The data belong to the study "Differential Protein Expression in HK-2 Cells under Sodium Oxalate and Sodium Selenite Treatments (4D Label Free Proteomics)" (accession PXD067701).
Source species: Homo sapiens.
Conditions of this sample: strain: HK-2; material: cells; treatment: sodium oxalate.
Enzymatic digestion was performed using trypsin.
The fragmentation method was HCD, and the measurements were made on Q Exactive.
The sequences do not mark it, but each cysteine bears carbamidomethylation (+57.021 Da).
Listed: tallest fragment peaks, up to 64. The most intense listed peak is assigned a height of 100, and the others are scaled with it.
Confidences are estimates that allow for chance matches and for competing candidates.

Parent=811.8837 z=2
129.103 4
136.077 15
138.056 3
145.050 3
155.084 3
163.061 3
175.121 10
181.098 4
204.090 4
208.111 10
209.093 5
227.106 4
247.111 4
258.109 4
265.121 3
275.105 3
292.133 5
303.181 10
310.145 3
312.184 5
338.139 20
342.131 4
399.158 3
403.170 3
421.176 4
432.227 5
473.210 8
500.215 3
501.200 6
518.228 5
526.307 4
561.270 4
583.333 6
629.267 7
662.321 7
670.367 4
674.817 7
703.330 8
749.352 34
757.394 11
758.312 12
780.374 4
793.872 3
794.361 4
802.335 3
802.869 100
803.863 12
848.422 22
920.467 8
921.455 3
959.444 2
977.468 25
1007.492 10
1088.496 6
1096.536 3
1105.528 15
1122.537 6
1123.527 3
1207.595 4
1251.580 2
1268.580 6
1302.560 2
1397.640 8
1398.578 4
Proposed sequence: QPEYQEVSTEEQR, almost certain
Chemical formula: C67H103N19O28
Calculated mass: 1621.7220 Da
Error: +19.0 ppm
Bond coverage: 11 of 12
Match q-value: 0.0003
Termini: one end was not made by the enzyme
Order not fixed by the main ion series: Q1-P2
Annotated peaks:
136.077,immonium Y
175.121,y1
208.111,b2-H2O
209.093,b2-NH3
227.106,internal PE
258.109,internal QE
292.133,internal YQ
303.181,y2
338.139,b3-NH3
421.176,internal EYQ
432.227,y3
500.215,b4-H2O
501.200,b4-NH3
518.228,b4
561.270,y4
629.267,b5-NH3
662.321,y5
749.352,y6
758.312,b6-NH3
802.869,precursor-H2O(2+)
848.422,y7
959.444,y8-H2O
977.468,y8
1088.496,y9-NH3
1105.528,y9
1251.580,y10-NH3
1268.580,y10
1302.560,b11-H2O
1397.640,y11